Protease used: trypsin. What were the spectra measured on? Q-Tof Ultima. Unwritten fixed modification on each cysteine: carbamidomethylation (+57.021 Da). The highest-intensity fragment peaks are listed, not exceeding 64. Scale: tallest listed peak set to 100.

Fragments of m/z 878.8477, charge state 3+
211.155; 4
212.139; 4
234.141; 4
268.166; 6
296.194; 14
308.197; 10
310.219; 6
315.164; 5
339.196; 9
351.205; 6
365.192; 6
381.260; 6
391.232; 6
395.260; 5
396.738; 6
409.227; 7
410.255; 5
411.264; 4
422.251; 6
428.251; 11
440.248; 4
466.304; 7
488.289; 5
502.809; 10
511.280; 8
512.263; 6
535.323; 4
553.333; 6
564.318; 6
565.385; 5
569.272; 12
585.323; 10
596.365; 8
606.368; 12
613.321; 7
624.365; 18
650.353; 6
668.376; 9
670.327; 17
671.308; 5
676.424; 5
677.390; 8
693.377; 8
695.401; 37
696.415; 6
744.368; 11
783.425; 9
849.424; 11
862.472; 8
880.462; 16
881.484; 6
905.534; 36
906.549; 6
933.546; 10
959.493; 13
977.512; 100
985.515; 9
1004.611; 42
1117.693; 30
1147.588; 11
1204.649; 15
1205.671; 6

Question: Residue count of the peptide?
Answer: Its length is 27 residues.

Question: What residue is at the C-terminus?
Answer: K (lysine).

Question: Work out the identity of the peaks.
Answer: 234.141 [y2 +SK] | 365.192 [y3 +M] | 512.263 [y4 +F] | 569.272 [y5 +G] | 670.327 [y6 +T] | 783.425 [y7 +L] | 880.462 [y8 +P] | 977.512 [y9 +P] | 1147.588 [y11 +GL] | 1204.649 [y12 +G] | 268.166 [b3 +APV] | 339.196 [b4 +A] | 440.248 [b5 +T] | 511.280 [b6 +A] | 624.365 [b7 +L] | 695.401 [b8 +A] | 905.534 [b10 +PL] | 1004.611 [b11 +V] | 1117.693 [b12 +L] | 862.472 [y8-H2O] | 959.493 [y9-H2O] | 650.353 [y13-H2O++] | 422.251 [b5-H2O] | 606.368 [b7-H2O] | 677.390 [b8-H2O] | 308.197 [LPP internal] | 315.164 [SLGG internal] | 395.260 [LAPL internal] | 553.333 [PVATAL internal] | 696.415 [b8 isotope] | 906.549 [b10 isotope] | 1205.671 [y12 isotope]

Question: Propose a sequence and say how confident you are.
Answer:
1. APVATALAPLVLLSLGGLPPLTGFMSK, 99%